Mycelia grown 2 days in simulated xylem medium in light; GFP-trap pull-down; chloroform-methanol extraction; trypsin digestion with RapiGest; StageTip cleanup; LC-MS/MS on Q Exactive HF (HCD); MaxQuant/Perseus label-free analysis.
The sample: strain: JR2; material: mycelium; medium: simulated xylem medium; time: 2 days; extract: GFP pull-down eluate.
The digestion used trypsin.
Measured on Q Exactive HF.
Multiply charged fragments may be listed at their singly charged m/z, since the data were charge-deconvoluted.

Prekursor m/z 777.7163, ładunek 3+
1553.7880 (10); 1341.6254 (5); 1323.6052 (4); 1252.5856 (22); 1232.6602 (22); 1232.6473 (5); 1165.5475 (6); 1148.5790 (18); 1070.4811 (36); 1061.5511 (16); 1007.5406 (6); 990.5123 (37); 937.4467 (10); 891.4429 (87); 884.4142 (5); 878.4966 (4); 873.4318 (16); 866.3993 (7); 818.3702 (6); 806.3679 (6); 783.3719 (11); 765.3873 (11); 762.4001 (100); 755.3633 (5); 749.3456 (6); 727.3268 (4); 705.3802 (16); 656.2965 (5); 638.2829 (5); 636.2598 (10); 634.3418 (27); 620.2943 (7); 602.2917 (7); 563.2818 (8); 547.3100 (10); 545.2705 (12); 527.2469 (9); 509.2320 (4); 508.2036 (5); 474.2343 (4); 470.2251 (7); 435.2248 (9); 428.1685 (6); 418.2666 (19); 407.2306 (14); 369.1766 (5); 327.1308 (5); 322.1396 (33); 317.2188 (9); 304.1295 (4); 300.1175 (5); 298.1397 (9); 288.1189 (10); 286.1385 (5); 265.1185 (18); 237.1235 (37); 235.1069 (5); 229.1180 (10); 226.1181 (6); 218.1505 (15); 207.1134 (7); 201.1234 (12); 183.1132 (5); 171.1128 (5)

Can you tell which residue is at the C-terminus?
Residue: lysine (K).

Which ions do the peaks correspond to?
[(171.1128, "int(GI)"), (201.1234, "y(2)-17"), (218.1505, "y(2)"), (229.1180, "int(DL)"), (237.1235, "a(2)"), (265.1185, "b(2)"), (286.1385, "int(VEG)"), (288.1189, "int(TAD)"), (304.1295, "b(3)-18"), (317.2188, "y(3)"), (322.1396, "b(3)"), (407.2306, "a(4)"), (418.2666, "y(4)"), (435.2248, "b(4)"), (474.2343, "b(5)-18"), (545.2705, "b(6)-18"), (547.3100, "y(5)"), (563.2818, "b(6)"), (602.2917, "b(7)-18"), (634.3418, "y(6)"), (705.3802, "y(7)"), (762.4001, "y(8)"), (783.3719, "b(8)"), (866.3993, "b(9)-18"), (873.4318, "y(9)-18"), (884.4142, "b(9)"), (891.4429, "y(9)"), (937.4467, "b(10)-18"), (990.5123, "y(10)"), (1061.5511, "y(11)"), (1070.4811, "b(11)"), (1148.5790, "y(12)"), (1165.5475, "b(12)-18"), (1252.5856, "b(13)-18"), (1341.6254, "b(14)")]

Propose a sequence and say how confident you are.
TYGIGAGYTADLSAVEGASETVAK (confidence 99%)

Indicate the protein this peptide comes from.
UDP-glucose 6-dehydrogenase (BJF96_g5730, A0AA44WFT5), residues 184 to 207 (shared; other genes: 1).

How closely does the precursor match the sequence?
Error in ppm: -0.3 (calculated m/z 777.7165).

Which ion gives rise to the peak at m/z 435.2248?
That peak, m/z 435.2248, is b(4): the first 4 residues (TYGI), charge 1+.

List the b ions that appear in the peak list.
b2, b3, b4, b6, b8, b9, b11 and b14.